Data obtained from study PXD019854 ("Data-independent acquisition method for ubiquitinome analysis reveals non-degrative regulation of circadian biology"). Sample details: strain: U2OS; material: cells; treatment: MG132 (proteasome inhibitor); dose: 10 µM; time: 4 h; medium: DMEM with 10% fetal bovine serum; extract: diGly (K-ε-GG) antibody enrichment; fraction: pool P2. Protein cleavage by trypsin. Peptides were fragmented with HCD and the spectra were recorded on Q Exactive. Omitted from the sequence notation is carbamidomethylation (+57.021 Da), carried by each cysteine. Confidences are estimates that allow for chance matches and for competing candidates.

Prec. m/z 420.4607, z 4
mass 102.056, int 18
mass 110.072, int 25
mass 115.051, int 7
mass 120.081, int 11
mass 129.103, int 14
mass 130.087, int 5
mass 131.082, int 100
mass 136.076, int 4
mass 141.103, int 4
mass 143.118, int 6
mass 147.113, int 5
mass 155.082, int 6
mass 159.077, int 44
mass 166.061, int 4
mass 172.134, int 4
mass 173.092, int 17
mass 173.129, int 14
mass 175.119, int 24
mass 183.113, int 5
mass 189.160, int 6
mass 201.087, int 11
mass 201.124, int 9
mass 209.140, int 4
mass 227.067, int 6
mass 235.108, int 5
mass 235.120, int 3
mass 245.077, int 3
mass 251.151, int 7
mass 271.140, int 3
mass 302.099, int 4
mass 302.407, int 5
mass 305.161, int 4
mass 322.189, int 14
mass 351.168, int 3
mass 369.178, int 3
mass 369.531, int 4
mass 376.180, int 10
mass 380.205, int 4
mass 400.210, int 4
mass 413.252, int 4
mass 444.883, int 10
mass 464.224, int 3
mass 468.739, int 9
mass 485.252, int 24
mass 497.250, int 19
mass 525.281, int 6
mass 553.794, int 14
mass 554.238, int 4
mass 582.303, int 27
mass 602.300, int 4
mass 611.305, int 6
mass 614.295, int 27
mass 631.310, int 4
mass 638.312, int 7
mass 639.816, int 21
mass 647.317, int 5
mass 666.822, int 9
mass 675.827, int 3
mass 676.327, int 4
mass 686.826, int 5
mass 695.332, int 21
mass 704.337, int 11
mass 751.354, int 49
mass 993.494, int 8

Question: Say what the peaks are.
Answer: 175.119: y1 +R; 322.189: y2 +F; 485.252: y3 +Y; 614.295: y4 +E; 751.354: y5 +H; 376.180: y5^2; 993.494: y6 +K(gg); 497.250: y6^2; 553.794: y7^2 +L; 369.531: y7^3; 582.303: y8^2 +G; 639.816: y9^2 +D; 704.337: y10^2 +E; 201.124: b2 +IS; 305.161: y2-NH3; 631.310: y9-NH3^2; 695.332: y10-H2O^2; 183.113: b2-H2O; 173.129: a2; 131.082: int SA-CO; 159.077: int SA; 173.092: int AE-CO; 201.087: int AE; 227.067: int ED-H2O; 245.077: int ED; 302.099: int EDG; 380.205: int K(gg)H; 413.252: int GLK(gg); 102.056: immonium E; 110.072: immonium H; 120.081: immonium F; 136.076: immonium Y

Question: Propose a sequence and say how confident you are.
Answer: ISAEDGLK(gg)HEYFR, probability 99%

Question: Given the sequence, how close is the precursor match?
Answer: A theoretical m/z of 420.4600 puts the error at +1.6 ppm.

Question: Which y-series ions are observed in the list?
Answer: y1, y2, y3, y4, y5, y6, y7, y8, y9 and y10.